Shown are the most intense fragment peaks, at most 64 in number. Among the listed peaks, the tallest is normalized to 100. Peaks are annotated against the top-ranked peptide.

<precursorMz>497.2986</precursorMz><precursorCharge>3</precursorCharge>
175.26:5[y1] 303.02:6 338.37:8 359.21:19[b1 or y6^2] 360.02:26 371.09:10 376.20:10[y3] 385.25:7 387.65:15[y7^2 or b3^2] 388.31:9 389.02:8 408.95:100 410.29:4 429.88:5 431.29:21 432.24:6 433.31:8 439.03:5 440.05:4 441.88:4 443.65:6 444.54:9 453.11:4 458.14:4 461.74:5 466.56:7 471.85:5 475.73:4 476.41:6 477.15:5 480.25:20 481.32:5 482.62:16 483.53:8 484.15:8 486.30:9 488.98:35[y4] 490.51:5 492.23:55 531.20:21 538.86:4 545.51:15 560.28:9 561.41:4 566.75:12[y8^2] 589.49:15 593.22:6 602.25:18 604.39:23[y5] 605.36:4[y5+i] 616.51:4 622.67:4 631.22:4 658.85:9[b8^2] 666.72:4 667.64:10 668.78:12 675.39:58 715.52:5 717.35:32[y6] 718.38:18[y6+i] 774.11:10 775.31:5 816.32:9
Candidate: (tmt)-EK(tmt)GIN(deam)ISNR (confidence 55%); (tmt)-EK(tmt)GINISN(deam)R (confidence 10%); (tmt)-WDAIVAEVK(tmt) via the M+1 peak (confidence 5%)

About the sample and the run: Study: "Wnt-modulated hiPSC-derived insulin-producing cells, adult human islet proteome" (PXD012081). The origin of the sample is Homo sapiens. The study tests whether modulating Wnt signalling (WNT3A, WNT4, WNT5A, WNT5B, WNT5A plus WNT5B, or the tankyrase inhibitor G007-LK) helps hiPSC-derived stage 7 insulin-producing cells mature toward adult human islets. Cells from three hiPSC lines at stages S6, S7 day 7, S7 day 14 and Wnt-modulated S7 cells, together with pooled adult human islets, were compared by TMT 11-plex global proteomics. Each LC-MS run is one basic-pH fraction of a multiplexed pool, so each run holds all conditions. Conditions of this sample: run type: fraction series; material: hiPSC-derived pancreatic endocrine cells and adult pancreatic islets (mixed in TMT pool); extract: basic pH reversed-phase peptide fraction. Cleaved with trypsin. Acquisition: CID on Orbitrap Fusion. Low-resolution MS/MS; allow 0.5 m/z on fragment masses.